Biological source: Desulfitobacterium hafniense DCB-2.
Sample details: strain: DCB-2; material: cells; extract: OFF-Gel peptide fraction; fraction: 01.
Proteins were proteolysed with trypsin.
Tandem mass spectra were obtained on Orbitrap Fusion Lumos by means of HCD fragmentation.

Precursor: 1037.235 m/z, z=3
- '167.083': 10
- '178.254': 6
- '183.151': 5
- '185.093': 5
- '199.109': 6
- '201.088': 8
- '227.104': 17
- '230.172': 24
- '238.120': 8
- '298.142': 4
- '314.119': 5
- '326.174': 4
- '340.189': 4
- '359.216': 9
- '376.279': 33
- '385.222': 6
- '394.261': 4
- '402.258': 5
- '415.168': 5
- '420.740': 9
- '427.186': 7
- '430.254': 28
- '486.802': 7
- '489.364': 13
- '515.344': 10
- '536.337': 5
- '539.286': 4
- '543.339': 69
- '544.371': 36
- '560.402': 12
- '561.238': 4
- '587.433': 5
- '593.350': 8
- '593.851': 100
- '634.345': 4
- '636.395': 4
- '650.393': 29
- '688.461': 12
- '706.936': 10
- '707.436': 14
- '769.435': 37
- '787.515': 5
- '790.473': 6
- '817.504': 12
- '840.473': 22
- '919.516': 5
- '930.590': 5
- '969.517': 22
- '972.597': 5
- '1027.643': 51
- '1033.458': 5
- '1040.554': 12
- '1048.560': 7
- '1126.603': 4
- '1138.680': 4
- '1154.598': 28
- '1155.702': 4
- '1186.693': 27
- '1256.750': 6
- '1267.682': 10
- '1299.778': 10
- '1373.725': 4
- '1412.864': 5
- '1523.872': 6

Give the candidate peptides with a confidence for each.
[TMT6plex]-EALPEAEANLPSAPSM[Oxidation]TQPLEQALK[TMT6plex]
Certainty: 99%

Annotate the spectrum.
376.28 = y1, 489.36 = y2, 560.40 = y3, 688.46 = y4, 817.50 = y5, 930.59 = y6, 1027.64 = y7, 1155.70 = y8, 1256.75 = y9, 359.22 = b1, 430.25 = b2, 543.34 = b3, 769.44 = b5, 840.47 = b6, 969.52 = b7, 1040.55 = b8, 1154.60 = b9, 1267.68 = b10, 1138.68 = y8-NH3, 1523.87 = y12-CH4SO, 1126.60 = y19-H2O^2, 402.26 = a2, 515.34 = a3, 167.08 = int PS-H2O, 185.09 = int PS, 199.11 = int PE-CO, 201.09 = int EA, 227.10 = int PE, 298.14 = int PEA, 340.19 = int LPE, 427.19 = int PEAE, 539.29 = int PLEQA, 561.24 = int PSM[Oxidation]TQ, 230.17 = tag ion

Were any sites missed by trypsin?
Missed sites: 0.

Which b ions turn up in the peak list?
b1, b2, b3, b5, b6, b7, b8, b9 and b10.